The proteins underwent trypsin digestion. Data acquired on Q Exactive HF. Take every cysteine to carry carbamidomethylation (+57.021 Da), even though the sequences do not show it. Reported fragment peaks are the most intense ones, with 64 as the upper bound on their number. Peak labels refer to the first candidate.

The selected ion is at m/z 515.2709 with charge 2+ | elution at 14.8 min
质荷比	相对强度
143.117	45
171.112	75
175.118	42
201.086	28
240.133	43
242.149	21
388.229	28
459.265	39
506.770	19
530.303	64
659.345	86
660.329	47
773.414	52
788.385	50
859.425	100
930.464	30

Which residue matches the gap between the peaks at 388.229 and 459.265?
That is a gap of 71.036, so it matches alanine (A) (residue mass 71.037).

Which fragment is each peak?
175.118	y1 +R
388.229	y4 +AAA
459.265	y5 +A
530.303	y6 +A
659.345	y7 +E
788.385	y8 +E
859.425	y9 +A
930.464	y10 +A
171.112	b2 +VA
242.149	b3 +A
143.117	a2
201.086	internal AE

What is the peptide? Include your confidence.
1. VAAEEAAAAAR (99%)